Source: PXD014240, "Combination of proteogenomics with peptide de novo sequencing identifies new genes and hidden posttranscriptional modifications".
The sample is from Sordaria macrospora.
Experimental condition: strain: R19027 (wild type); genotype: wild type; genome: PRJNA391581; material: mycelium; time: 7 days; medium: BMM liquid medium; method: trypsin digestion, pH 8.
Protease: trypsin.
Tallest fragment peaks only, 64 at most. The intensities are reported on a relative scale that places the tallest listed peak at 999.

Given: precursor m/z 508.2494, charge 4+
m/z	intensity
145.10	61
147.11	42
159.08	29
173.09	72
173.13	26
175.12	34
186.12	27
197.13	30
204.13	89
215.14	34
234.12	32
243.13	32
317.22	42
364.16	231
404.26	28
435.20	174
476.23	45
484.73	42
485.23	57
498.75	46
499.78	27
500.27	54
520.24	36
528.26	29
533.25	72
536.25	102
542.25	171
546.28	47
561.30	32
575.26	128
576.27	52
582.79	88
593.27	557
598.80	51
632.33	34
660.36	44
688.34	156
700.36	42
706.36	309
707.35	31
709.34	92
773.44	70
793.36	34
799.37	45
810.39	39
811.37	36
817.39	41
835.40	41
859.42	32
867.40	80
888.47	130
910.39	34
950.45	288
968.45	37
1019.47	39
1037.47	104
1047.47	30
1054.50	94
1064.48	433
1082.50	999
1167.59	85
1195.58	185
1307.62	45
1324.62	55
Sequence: TAVHHYTGTNIELGTAC(+57.02)GK [secure, 99%]
Monoisotopic mass: 2028.9687 Da | Precursor error: -0.1 ppm | Share of listed intensity explained: 73% | Bonds covered: 15 of 18 | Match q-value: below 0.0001 | From protein: Ribosomal protein eL8/eL30/eS12/Gadd45 domain-containing protein (SMACR_05515, A0A8S8ZXR1) | Residues: 68-86 | Organism: Sordaria macrospora | Order not fixed by the main ion series: T1-A2, V3-H5
Peak labels: {"y1": 147.11, "y2": 204.13, "y3": 364.16, "y4": 435.20, "y5": 536.25, "y6": 593.27, "y7": 706.36, "y8": 835.40, "b2": 173.09, "b5": 546.28, "b6": 709.34, "b7": 810.39, "b8": 867.40, "b9": 968.45, "b9++": 484.73, "b10": 1082.50, "b11": 1195.58, "b12": 1324.62, "y2-H2O": 186.12, "y6-H2O": 575.26, "y7-H2O": 688.34, "y8-H2O": 817.39, "b9-H2O": 950.45, "b10-H2O": 1064.48, "a2": 145.10, "a10": 1054.50, "a11": 1167.59, "internal-TG": 159.08, "internal-IE-CO": 215.14, "internal-IE": 243.13}